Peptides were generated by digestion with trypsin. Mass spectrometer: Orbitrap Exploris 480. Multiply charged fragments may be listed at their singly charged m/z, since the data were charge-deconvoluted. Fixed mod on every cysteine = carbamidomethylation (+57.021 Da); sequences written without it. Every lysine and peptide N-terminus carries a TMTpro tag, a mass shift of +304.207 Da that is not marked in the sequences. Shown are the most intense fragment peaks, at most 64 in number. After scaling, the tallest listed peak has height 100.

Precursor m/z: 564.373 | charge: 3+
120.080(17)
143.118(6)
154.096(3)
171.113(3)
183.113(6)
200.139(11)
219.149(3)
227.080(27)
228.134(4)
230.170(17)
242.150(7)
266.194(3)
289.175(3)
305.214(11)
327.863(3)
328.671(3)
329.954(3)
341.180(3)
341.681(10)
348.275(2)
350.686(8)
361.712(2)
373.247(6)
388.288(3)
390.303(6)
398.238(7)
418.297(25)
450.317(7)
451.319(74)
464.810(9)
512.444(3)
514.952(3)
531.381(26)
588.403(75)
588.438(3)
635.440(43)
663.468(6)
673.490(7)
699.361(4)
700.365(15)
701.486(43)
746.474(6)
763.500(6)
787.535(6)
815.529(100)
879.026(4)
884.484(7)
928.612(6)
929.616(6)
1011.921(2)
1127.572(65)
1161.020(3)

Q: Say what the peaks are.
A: internal-IG-CO = 143.118; internal-IG = 171.113; internal-LN-CO = 200.139; internal-LN = 228.134; internal-LQ = 242.150; tag ion = 305.214; a1 = 390.303; internal-IGLN = 398.238; b1 = 418.297; y1 = 451.319; b2 = 531.381; b3 = 588.403; y3 = 635.440; a4 = 673.490; b4 = 701.486; y4-NH3 = 746.474; y4 = 763.500; a5 = 787.535; b5 = 815.529; b6 = 928.612; b6+i = 929.616

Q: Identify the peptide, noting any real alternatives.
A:
* LIGLNLQAIK, probability 0.99

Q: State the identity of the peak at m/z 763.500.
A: Assignment for m/z 763.500: y4, i.e. the last 4 residues (QAIK), charge 1+.